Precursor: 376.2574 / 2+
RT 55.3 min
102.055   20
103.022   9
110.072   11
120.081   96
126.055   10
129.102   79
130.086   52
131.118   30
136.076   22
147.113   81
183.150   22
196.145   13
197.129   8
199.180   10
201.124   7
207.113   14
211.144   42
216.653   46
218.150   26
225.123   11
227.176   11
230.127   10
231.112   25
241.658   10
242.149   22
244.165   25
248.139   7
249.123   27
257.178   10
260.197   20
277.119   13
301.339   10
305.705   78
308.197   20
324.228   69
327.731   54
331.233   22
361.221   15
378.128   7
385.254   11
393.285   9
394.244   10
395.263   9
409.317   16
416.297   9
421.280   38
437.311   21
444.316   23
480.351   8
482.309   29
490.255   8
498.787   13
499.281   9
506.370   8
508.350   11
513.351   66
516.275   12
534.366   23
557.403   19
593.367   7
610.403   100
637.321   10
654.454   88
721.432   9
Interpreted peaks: 147.113 = y1 +K | 218.150 = y2 +A | 331.233 = y3 +L | 654.454 = y6 +LIP | 327.731 = y6^2 | 211.144 = b2 +PL | 324.228 = b3 +I | 421.280 = b4 +P | 534.366 = b5 +L | 129.102 = y1-H2O | 130.086 = y1-NH3 | 201.124 = y2-NH3 | 183.150 = a2 | 393.285 = a4 | 506.370 = a5 | 395.263 = int IPLA | 437.311 = int LIPL
Leading candidate: PLIPLAK (60%); alternatively LPIPLAK (15%)
Two adjacent residues could be the other way round.

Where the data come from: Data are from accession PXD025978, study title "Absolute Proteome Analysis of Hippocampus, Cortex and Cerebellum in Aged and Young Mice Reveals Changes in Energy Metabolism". The sample was obtained from Mus musculus. Conditions of this sample: strain: C57BL/10J; extract: SDS lysate, MED FASP LysC and trypsin digest. The digest was prepared with trypsin. The instrument in this experiment was Q Exactive HF; ions were fragmented by HCD.